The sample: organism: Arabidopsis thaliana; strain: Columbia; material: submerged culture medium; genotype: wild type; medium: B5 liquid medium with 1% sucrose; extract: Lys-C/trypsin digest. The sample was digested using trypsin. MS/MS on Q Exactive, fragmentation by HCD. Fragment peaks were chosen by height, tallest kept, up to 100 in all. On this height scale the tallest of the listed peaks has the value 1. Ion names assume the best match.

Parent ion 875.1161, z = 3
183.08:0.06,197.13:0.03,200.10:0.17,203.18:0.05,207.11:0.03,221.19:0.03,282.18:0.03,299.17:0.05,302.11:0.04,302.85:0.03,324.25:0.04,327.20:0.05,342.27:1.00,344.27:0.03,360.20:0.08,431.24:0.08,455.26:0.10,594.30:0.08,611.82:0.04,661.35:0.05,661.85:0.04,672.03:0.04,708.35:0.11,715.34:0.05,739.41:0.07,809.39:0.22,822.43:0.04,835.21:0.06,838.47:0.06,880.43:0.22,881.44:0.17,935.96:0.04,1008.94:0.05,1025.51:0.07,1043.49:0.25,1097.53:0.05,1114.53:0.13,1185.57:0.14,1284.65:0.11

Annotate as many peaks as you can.
183.08 is b2-NH3+, 200.10 is b2+, 299.17 is b3+, 302.11 is WD internal, 327.20 is VGVA internal, 360.20 is y3+, 431.24 is y4+, 455.26 is b5+, 594.30 is y5+, 708.35 is y6+, 739.41 is b8+, 809.39 is y7+, 838.47 is b9+, 880.43 is y8+, 1043.49 is y9+, 1114.53 is y10+, 1185.57 is y11+, 1284.65 is y12+

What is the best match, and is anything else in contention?
AQVGVANVVWDTVVAAYATNYANAR (prob. 0.99)

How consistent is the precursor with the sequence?
The theoretical m/z is 875.1136, which gives an error of +2.8 ppm.

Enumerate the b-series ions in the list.
b2, b3, b5, b8 and b9.

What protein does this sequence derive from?
CAP (Cysteine-rich secretory proteins, Antigen 5, and Pathogenesis-related 1 protein) superfamily protein (At1g50050, F4I4X9, Arabidopsis thaliana), residues 39 to 63 (other genes whose proteins hold it: 2).

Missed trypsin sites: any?
Zero.